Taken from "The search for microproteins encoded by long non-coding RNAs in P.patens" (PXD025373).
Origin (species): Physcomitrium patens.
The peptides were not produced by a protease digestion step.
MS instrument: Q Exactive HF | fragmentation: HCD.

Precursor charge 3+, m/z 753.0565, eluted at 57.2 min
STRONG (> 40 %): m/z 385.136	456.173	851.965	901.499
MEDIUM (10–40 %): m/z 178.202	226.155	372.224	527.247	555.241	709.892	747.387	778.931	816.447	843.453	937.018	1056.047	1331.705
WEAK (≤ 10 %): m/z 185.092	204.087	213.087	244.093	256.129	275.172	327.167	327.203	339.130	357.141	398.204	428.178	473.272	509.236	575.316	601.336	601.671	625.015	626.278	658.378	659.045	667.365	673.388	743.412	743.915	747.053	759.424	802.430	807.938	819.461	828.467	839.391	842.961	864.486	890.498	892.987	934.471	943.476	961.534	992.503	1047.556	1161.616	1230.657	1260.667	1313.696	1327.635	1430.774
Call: (-17.03)-QTGDAVANVFNRAKETVTPKQ
Chance of being right: 99%
Chemical formula: C97H157N29O33
Calculated monoisotopic mass: 2256.1499 Da
Precursor mass error: -1.0 ppm
Share of listed intensity explained: 77%
Bonds covered: 14 of 20
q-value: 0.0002
Protein match: Uncharacterized protein (LOC112280824, A9TMN8)
Neutral mass: 2256.148 Da
Fragment annotation: a2 185.092, b2 213.087, PK internal 226.155, GDA internal 244.093, y2 275.172, TPK internal 327.203, a4 357.141, y3 372.224, b4 385.136, a5 428.178, b5 456.173, y4 473.272, a6 527.247, b6 555.241, b7 626.278, y6 673.388, y12++ 709.892, p-H2O+++ 747.053, p-NH3+++ 747.387, y13++ 759.424, y7 802.430, y14-NH3++ 807.938, y14++ 816.447, b9 839.391, y15-H2O++ 842.961, y15-NH3++ 843.453, y15++ 851.965, y16-NH3++ 892.987, y16++ 901.499, b18-H2O++ 934.471, y17++ 937.018, b18++ 943.476, b20++ 1056.047, b13 1327.635